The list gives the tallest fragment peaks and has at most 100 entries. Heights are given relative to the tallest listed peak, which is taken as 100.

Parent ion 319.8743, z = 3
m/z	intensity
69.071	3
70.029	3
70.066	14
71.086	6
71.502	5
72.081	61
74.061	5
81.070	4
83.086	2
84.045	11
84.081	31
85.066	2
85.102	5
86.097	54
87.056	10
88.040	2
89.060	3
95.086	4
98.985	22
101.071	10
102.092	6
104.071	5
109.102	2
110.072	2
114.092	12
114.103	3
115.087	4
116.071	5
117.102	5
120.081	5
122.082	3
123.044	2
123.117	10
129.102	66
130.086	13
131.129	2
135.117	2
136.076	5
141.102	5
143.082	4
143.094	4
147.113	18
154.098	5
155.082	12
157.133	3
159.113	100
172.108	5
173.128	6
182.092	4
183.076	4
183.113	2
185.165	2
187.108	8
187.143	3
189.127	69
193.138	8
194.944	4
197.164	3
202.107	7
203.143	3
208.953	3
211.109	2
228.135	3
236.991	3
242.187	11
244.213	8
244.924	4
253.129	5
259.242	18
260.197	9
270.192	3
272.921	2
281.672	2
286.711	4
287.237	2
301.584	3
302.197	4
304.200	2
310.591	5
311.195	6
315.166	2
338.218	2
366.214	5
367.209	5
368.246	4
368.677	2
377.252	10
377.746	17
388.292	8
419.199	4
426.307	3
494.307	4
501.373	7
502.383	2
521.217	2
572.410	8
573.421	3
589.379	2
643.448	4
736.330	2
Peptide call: SVQAALKLK (0.99)
Formula: C43H80N12O12
Monoisotopic mass: 956.6019 Da
Backbone bonds with an ion: 7 of 8
Protein match: Chromatin target of PRMT1 protein (CHTOP, Q9Y3Y2)
Protein positions: 64-72
Species: Homo sapiens
Observed mass: 956.601 Da
Ions assigned:
| m/z | ion |
|---|---|
| 147.113 | y1 |
| 74.061 | y1^2 |
| 260.197 | y2 |
| 388.292 | y3 |
| 501.373 | y4 |
| 572.410 | y5 |
| 286.711 | y5^2 |
| 643.448 | y6 |
| 187.108 | b2 |
| 315.166 | b3 |
| 129.102 | y1-H2O |
| 130.086 | y1-NH3 |
| 242.187 | y2-H2O |
| 377.746 | y7-NH3^2 |
| 159.113 | a2 |
| 426.307 | ALKL internal |
| 72.081 | imm(V) |
| 84.045 | imm(Q-NH3) |
| 84.081 | imm(K-NH3) |
| 86.097 | imm(L/I) |
| 101.071 | imm(Q) |

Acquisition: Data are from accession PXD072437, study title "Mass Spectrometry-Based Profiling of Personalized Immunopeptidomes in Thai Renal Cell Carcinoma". The sample was taken from Homo sapiens. Immunopeptidomes of renal cell carcinoma tumours from 13 patients were profiled to find tumour-specific HLA class I ligands and neoantigens. Patient exome sequencing gave personalised protein databases. Peptides were identified by database search and de novo sequencing, and each tumour's peptides were fractionated and run as a fraction series. Sample details: material: kidney tumour tissue; clinical group: renal cell carcinoma; extract: HLA class I immunopeptides (W6/32 immunoprecipitation); fraction: 1. Prep note: protease digestion skipped. MS used: Q Exactive HF.